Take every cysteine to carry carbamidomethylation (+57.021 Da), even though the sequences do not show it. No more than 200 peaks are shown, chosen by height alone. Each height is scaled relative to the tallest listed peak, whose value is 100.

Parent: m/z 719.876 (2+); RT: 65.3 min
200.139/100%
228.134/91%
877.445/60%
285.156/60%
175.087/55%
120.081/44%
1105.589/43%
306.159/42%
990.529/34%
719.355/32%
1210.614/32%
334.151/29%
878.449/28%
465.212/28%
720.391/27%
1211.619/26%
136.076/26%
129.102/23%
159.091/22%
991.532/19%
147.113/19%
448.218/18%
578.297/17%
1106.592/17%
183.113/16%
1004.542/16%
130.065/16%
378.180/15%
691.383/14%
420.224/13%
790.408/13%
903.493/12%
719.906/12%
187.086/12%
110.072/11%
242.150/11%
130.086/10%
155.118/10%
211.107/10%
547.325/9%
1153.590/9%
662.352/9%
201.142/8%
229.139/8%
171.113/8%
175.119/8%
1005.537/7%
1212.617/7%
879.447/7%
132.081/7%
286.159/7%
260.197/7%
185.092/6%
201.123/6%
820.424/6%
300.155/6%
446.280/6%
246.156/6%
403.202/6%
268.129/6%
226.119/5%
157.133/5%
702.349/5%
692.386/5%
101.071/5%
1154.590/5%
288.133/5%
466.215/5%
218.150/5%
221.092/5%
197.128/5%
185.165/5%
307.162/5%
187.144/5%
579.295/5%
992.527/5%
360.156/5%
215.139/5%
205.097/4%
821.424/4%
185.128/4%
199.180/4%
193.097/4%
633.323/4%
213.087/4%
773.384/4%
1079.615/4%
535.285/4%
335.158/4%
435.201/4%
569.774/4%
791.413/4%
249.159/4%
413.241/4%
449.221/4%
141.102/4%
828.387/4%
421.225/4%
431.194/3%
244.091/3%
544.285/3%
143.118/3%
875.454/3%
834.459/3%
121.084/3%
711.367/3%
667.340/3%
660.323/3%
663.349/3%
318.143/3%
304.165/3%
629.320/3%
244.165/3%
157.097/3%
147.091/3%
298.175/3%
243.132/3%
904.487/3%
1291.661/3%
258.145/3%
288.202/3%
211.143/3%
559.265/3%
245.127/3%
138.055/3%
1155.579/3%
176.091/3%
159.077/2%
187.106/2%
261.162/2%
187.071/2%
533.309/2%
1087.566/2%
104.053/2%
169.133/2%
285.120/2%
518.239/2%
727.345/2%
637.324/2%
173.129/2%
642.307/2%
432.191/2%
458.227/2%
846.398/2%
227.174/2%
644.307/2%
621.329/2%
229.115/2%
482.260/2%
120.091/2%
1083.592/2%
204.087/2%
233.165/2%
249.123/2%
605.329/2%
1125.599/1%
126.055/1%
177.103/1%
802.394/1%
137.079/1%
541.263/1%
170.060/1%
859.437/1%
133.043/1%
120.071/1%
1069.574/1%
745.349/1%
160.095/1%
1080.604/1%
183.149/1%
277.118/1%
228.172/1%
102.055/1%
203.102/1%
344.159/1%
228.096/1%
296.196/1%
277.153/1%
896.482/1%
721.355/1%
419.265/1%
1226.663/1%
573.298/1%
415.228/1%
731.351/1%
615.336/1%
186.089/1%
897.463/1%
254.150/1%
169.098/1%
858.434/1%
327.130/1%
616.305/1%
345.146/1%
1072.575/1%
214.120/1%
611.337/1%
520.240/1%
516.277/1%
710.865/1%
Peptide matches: {"FWTTLQDTWIK": 0.99}
Modified residues: none
Chemical formula: C70H99N15O18
Calculated mass: 1437.7293 Da
Intensity explained: 23%
Bonds covered: 10 of 10
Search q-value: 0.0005
Protein match: Enoyl-CoA delta isomerase 1, mitochondrial (PSYICH_LOCUS3937, A0A9P0CJ71)
Measured neutral mass: 1437.737 Da
Residues the ladder does not order: none
Labelled peaks: 101.071 -> immonium Q, 120.081 -> immonium F, 121.084 -> immonium F M+1, 129.102 -> y1-H2O, 130.086 -> y1-NH3, 147.113 -> y1, 159.091 -> immonium W, 160.095 -> immonium W M+1, 260.197 -> y2, 306.159 -> a2, 307.162 -> a2 M+1, 334.151 -> b2, 335.158 -> b2 M+1, 435.201 -> b3, 446.280 -> y3, 458.227 -> internal TLQD, 518.239 -> b4-H2O, 547.325 -> y4, 637.324 -> y10-H2O++, 662.352 -> y5, 710.865 -> precursor-H2O++, 711.367 -> precursor-NH3++, 773.384 -> y6-NH3, 790.408 -> y6, 791.413 -> y6 M+1, 903.493 -> y7, 1004.542 -> y8, 1005.537 -> y8 M+1, 1087.566 -> y9-H2O, 1105.589 -> y9, 1106.592 -> y9 M+1, 1291.661 -> y10
Another precursor seems to contribute: NLGYIGELLSCAK (2+), giving 218.150 -> y2, 228.134 -> b2, 285.156 -> b3, 378.180 -> y3, 448.218 -> b4, 465.212 -> y4, 578.297 -> y5, 691.383 -> y6, 820.424 -> y7, 877.445 -> y8, 990.529 -> y9, 1153.590 -> y10, 1210.614 -> y11

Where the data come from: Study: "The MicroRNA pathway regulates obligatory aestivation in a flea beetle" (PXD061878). The analysed material came from Psylliodes chrysocephalus. Peptides were generated by digestion with trypsin. Precursors were fragmented using HCD; instrument: Q Exactive.